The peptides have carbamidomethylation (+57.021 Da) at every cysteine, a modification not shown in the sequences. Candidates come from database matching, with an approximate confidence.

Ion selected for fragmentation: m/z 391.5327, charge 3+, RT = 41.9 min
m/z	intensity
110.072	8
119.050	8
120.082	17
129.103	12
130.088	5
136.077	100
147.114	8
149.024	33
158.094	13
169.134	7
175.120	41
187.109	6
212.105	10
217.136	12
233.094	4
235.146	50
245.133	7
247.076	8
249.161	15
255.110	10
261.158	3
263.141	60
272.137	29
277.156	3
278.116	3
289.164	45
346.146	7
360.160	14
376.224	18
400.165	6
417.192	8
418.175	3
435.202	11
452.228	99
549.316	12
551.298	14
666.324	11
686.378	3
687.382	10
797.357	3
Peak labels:
175.120: y1
289.164: y2
452.228: y3
551.298: y4
666.324: y5
263.141: b2
376.224: b3
158.094: y1-NH3
272.137: y2-NH3
435.202: y3-NH3
245.133: b2-H2O
235.146: a2
247.076: internal MD
249.161: internal YI-CO
277.156: internal YI
278.116: internal YN
346.146: internal MDV
360.160: internal IMD
136.077: imm(Y)
Match: VYIMDVYNR
Probability correct: 99%
Modifications: none
Formula: C53H81N13O15S
Theoretical neutral mass: 1171.5696 Da
Precursor mass error: +5.7 ppm
Order not fixed by the main ion series: V1-Y2

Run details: In terms of species, the sample is from Homo sapiens. Digestion protease: trypsin. The fragmentation method was HCD.